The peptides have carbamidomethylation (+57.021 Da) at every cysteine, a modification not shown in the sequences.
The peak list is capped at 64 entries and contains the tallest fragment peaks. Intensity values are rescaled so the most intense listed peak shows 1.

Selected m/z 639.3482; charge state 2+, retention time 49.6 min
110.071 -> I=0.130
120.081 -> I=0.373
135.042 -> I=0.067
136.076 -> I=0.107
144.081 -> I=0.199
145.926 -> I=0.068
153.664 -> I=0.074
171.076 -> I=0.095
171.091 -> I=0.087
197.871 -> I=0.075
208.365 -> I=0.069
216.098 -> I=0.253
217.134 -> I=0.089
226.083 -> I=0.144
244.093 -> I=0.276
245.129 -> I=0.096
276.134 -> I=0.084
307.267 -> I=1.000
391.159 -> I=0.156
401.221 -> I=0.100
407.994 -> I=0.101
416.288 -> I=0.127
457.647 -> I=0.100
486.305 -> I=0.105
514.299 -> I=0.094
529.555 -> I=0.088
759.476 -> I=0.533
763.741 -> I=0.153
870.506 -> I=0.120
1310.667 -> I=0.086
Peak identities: immonium F (120.08), a2 (216.10), b2-H2O (226.08), b2 (244.09), b3 (391.16), int PFVG (401.22), y4 (416.29), int PFVGI (514.30), y7 (759.48), y8-NH3 (870.51)
Putative IDs:
  NEFQPFVGIVK (confidence 90%)
Modified residues: none
Chemical formula: C61H92N14O16
Calculated monoisotopic mass: 1276.6816 Da
Mass error: +0.2 ppm
Share of listed intensity explained: 43%
Cleavages seen: 4 of 10
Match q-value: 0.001
Neutral mass: 1276.682 Da
Residues whose order the peaks leave open: N1-E2, P5-V7, G8-K11

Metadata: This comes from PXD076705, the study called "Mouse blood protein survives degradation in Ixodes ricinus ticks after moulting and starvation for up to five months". The sample under study is from Ixodes ricinus. The study asks whether mouse blood proteins taken up by Ixodes ricinus larvae persist through moulting into nymphs and during later starvation, which is relevant to alpha-Gal sensitisation by ticks. Larvae were fed on mice and moulted into nymphs, and pooled nymphs were analysed at 0, 10 and 20 weeks of starvation. Unfed larvae served as the negative control. Sample details: material: whole tick protein extract (pooled ticks). The digesting enzyme was trypsin. Mass spectrometer: Q Exactive HF. Fragmentation method: HCD.